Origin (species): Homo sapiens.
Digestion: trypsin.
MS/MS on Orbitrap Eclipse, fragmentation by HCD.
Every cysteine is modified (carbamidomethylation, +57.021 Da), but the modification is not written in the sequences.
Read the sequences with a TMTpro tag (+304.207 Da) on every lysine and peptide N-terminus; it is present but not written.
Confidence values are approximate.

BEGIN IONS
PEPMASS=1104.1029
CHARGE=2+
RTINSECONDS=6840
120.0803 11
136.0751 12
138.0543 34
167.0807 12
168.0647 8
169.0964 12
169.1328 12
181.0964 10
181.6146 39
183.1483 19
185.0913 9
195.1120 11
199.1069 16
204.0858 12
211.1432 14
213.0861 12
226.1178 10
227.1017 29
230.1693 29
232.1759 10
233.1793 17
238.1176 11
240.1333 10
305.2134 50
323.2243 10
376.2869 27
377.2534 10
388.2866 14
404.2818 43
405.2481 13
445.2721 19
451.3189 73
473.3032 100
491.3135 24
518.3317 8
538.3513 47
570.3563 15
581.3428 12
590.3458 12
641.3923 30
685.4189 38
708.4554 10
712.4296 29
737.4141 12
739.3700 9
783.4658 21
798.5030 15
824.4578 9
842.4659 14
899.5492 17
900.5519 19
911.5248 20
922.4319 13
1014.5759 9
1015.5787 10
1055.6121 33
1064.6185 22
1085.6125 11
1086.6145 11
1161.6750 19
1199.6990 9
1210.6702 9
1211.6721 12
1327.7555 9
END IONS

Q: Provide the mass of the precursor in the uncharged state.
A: The m/z less the proton mass (1.00728), all multiplied by 2, is 2206.191 Da.

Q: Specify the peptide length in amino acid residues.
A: 15 residues long.

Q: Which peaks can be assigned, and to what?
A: 451.3189: y1, 538.3513: y2, 685.4189: y3, 798.5030: y4, 899.5492: y5, 1014.5759: y6, 1085.6125: y7, 404.2818: b1, 739.3700: b4, 473.3032: b2-H3PO4, 570.3563: b3-H3PO4, 641.3923: b4-H3PO4, 712.4296: b5-H3PO4, 783.4658: b6-H3PO4, 911.5248: b7-H3PO4, 1210.6702: b10-H3PO4, 376.2869: a1, 169.0964: PA internal, 240.1333: PAA internal, 120.0803: imm(F), 305.2134: intact tag, 900.5519: y5 13C, 1015.5787: y6 13C, 1086.6145: y7 13C, 1211.6721: b10-H3PO4 13C

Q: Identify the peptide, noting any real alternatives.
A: VS(ph)PAAAQLADTLFSK
Confidence: 99%

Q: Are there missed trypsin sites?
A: Zero missed sites.

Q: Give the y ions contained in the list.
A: y1, y2, y3, y4, y5, y6 and y7.

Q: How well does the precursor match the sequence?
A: The calculated value is m/z 1104.1021, and the resulting error is +0.8 ppm.